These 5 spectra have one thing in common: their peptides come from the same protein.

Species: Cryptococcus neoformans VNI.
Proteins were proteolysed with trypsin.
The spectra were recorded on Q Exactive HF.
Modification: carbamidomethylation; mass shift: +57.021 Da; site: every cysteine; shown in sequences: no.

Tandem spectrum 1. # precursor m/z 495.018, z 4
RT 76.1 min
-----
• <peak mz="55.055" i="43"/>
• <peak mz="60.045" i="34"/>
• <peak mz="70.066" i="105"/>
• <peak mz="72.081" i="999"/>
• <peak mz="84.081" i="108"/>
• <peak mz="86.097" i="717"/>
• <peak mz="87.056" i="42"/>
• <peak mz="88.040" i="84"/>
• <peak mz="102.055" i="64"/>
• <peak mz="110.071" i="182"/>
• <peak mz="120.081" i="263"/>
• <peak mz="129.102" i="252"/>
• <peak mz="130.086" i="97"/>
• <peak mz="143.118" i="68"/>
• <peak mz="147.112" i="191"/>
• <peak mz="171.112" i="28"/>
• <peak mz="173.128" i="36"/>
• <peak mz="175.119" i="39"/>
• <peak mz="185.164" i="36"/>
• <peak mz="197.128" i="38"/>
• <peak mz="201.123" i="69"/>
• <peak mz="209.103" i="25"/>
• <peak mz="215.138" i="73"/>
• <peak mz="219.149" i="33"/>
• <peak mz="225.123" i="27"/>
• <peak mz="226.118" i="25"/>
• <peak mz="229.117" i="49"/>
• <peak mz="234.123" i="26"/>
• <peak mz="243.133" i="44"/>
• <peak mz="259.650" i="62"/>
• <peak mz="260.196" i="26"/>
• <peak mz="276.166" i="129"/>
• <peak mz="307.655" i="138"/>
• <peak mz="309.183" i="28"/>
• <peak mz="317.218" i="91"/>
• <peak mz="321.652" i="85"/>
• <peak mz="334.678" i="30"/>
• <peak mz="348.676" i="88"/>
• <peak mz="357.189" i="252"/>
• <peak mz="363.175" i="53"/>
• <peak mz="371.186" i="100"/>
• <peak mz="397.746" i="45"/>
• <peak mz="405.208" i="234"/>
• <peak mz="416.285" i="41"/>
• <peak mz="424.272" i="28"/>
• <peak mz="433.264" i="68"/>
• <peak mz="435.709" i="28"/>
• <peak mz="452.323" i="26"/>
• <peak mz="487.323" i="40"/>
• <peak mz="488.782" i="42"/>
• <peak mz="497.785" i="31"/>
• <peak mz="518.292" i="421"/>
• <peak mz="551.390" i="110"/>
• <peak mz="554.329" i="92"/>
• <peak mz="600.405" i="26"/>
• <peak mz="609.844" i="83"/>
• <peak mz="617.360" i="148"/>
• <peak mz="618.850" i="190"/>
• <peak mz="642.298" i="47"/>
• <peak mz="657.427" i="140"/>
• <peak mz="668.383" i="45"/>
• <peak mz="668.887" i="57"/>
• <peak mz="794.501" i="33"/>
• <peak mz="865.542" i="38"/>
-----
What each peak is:
y1: 147.112
y2: 260.196
y3: 317.218
y4: 416.285
y5: 487.323
y6: 600.405
y7: 657.427
y8^2+: 397.746
y9^2+: 433.264
y10^2+: 497.785
y11^2+: 554.329
y12^2+: 618.850
y13^2+: 668.383
b5: 642.298
b5^2+: 321.652
b6^2+: 371.186
b7^2+: 435.709
y1-H2O: 129.102
y1-NH3: 130.086
y10-H2O^2+: 488.782
y12-H2O^2+: 609.844
b2-H2O: 226.118
b3-H2O: 363.175
a1: 88.040
internal GL-CO: 143.118
internal GL: 171.112
internal VE-CO: 201.123
internal AH: 209.103
internal EL-CO: 215.138
internal EL-H2O: 225.123
internal VE: 229.117
internal EL: 243.133
imm V: 72.081
imm K-NH3: 84.081
imm L/I: 86.097
imm N: 87.056
imm E: 102.055
imm H: 110.071
imm F: 120.081
y13^2+ 13C: 668.887
Peptide call: DKHNFVELEAHGLAVGLK [99%]
Another precursor seems to contribute: KPLIVVGSAVLETR/3 at m/z 494.64, with y1 175.119, y2 276.166, y3 405.208, b4 452.323, y4 518.292, b5 551.390, y5 617.360, b9 865.542

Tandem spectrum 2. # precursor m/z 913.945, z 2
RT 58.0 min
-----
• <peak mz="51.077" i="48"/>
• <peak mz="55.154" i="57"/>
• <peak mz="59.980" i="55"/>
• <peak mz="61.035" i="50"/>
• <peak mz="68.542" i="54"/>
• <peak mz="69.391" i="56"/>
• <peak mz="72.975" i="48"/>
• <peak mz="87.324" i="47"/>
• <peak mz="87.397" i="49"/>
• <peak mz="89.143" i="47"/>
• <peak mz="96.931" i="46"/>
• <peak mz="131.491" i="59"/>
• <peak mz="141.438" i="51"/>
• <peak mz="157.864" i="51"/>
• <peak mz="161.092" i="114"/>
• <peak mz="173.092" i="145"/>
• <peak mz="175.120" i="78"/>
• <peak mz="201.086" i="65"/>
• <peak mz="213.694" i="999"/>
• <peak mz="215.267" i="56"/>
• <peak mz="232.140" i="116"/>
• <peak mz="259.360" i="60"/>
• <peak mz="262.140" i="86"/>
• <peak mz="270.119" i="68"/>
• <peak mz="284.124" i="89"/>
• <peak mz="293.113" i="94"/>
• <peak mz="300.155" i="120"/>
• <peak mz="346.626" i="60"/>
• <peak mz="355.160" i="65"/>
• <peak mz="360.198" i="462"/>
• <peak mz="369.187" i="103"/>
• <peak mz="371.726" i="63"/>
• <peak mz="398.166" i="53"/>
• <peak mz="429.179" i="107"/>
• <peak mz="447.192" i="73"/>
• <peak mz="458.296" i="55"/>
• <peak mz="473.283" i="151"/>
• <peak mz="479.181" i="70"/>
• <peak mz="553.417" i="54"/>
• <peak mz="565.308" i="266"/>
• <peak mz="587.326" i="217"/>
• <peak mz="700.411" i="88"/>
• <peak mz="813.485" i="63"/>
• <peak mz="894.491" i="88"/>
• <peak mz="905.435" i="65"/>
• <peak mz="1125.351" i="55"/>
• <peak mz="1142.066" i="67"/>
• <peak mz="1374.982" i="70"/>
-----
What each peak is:
y1: 175.120
y2: 232.140
y4: 360.198
y5: 473.283
y6: 587.326
y7: 700.411
y9: 894.491
b3: 300.155
b4: 447.192
b4-H2O: 429.179
p-NH3^2+: 905.435
Peptide call: EGLM(ox)GNSEVGHLNIGAGR [99%]

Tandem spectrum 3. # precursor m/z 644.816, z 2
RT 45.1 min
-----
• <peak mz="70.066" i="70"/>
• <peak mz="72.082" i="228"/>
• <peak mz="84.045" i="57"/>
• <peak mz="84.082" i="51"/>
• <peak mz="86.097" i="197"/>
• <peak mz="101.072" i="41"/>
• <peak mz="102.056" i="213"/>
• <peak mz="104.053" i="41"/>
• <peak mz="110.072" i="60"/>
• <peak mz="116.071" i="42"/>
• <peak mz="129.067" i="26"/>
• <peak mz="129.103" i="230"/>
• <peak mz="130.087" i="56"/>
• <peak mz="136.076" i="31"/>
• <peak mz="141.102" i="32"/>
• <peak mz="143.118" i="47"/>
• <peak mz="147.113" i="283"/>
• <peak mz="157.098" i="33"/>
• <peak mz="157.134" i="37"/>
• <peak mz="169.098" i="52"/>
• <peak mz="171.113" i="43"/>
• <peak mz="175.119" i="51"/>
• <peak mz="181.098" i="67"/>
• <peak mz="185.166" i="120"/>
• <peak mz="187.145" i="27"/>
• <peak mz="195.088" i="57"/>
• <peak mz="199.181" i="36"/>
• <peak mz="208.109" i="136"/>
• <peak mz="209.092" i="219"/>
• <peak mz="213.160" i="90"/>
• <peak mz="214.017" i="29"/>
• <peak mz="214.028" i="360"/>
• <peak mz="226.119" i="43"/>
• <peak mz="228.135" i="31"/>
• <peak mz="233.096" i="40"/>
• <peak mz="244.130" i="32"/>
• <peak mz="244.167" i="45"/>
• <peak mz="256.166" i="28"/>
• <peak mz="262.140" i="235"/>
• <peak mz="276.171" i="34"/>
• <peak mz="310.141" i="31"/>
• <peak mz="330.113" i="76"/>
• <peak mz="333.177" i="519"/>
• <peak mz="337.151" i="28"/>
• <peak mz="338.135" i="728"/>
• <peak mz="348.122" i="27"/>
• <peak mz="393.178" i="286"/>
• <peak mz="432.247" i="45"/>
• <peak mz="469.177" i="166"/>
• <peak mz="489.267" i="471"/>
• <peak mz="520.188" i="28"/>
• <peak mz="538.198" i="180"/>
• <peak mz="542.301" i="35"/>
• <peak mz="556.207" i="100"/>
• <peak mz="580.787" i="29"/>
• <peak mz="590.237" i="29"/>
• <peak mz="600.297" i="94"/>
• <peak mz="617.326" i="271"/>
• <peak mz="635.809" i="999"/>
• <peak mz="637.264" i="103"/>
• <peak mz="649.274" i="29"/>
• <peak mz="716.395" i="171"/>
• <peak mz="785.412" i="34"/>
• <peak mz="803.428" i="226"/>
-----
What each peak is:
y1: 147.113
y2: 262.140
y3: 333.177
y4: 432.247
y5: 489.267
y6: 617.326
y7: 716.395
y8: 803.428
y11^2+: 580.787
b2: 226.119
y1-H2O: 129.103
y1-NH3: 130.087
y2-H2O: 244.130
y6-NH3: 600.297
y8-H2O: 785.412
b2-H2O: 208.109
b2-NH3: 209.092
b3-H2O: 337.151
b3-NH3: 338.135
b4-NH3: 469.177
b5-NH3: 556.207
a1: 101.072
p-H2O^2+: 635.809
internal VA-CO: 143.118
internal GV: 157.098
internal VA: 171.113
internal VQ: 228.135
internal EMS-H2O: 330.113
internal EMS: 348.122
imm P: 70.066
imm V: 72.082
imm E-H2O: 84.045
imm K-NH3: 84.082
imm E: 102.056
imm M: 104.053
Peptide call: QPEMSVQGVADK [99%]

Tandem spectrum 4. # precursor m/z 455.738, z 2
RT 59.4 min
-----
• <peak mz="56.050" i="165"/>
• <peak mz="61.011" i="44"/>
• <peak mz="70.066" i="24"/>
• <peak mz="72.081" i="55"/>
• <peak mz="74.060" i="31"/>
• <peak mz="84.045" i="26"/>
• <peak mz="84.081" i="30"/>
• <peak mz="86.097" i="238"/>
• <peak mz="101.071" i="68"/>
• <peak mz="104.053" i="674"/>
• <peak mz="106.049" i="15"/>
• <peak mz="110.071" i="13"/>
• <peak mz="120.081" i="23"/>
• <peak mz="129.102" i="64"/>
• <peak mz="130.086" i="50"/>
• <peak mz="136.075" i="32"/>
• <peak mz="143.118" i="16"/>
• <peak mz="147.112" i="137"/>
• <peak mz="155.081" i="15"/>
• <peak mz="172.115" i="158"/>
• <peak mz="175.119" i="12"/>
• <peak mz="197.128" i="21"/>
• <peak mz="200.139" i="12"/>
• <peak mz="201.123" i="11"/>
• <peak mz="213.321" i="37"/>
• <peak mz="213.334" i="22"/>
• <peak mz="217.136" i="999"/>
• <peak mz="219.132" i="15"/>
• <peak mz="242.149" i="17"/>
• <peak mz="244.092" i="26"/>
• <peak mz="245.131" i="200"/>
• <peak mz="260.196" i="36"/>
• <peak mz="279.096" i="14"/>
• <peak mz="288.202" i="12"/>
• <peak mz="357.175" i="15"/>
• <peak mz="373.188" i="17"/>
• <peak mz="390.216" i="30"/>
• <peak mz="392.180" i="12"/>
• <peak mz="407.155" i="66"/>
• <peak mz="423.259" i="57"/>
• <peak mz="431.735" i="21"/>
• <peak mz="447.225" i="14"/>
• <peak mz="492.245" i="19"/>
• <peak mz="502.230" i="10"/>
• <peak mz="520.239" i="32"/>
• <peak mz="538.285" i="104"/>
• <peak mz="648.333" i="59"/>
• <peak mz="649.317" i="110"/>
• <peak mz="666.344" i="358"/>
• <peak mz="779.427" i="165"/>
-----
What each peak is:
y1: 147.112
y2: 260.196
y3: 423.259
y4: 538.285
y5: 666.344
y6: 779.427
y6^2+: 390.216
b2: 245.131
b3: 373.188
y1-H2O: 129.102
y1-NH3: 130.086
y5-H2O: 648.333
y5-NH3: 649.317
a2: 217.136
p-NH3^2+: 447.225
internal LQ: 242.149
internal QD: 244.092
internal DY: 279.096
internal LQD: 357.175
internal DYI: 392.180
internal QDY: 407.155
internal LQDY: 520.239
imm Q-NH3: 84.045
imm K-NH3: 84.081
imm L/I: 86.097
imm Q: 101.071
imm M: 104.053
imm Y: 136.075
Peptide call: MLQDYIK [99%]

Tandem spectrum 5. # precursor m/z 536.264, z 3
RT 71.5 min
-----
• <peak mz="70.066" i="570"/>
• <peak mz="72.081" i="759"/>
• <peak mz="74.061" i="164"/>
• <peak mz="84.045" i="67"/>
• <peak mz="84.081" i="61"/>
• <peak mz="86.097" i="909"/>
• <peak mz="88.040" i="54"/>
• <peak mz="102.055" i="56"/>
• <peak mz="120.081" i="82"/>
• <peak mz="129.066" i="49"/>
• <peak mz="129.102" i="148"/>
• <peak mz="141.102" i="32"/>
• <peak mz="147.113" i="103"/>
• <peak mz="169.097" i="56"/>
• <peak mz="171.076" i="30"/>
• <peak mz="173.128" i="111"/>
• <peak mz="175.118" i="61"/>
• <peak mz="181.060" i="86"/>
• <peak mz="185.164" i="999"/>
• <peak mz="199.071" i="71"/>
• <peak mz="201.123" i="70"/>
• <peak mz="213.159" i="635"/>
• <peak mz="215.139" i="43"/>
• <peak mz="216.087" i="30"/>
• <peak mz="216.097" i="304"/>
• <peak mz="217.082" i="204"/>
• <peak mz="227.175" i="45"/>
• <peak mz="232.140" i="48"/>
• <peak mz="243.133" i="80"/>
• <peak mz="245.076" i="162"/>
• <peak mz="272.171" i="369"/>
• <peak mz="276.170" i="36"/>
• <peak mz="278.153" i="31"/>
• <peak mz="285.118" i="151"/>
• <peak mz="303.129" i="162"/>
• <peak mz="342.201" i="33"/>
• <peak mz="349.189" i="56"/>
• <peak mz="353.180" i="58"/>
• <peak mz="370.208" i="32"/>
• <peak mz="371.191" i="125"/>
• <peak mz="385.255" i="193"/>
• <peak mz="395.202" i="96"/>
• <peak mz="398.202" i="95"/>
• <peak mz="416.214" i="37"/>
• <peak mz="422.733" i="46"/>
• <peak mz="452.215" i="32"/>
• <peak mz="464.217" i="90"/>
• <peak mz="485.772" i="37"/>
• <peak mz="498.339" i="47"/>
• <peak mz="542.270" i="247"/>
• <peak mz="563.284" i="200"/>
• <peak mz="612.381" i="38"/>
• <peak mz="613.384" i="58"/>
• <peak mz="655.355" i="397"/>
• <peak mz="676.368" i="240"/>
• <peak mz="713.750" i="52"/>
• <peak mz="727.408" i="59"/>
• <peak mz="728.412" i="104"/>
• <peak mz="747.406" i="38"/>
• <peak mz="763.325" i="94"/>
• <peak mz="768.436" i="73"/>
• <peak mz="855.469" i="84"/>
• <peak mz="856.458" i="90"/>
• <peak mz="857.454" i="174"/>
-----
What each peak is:
y1: 147.113
y1^2+: 74.061
y2: 278.153
y3: 349.189
y4: 464.217
y5: 563.284
y6: 676.368
y7: 747.406
y8^2+: 422.733
b2: 245.076
b6: 763.325
y1-H2O: 129.102
a1: 88.040
a2: 217.082
imm P: 70.066
imm V: 72.081
imm E-H2O: 84.045
imm K-NH3: 84.081
imm L/I: 86.097
imm E: 102.055
imm F: 120.081
Peptide call: DEFKDQPAIVDAMK [99%]
Another precursor seems to contribute: VLEDNLLPR/2 at m/z 534.81, with y1 175.118, b2 213.159, y2 272.171, b3 342.201, y3 385.255, y4 498.339, y5 612.381, y6 727.408

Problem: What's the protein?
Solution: 2,3-bisphosphoglycerate-independent phosphoglycerate mutase (CNAG_06900, J9VL33).

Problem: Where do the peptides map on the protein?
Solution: DKHNFVELEAHGLAVGLK (59-76), EGLMGNSEVGHLNIGAGR (77-94), DEFKDQPAIVDAMK (110-123), MLQDYIK (187-193), QPEMSVQGVADK (387-398).

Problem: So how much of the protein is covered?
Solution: They cover 69 of 532 residues (13%).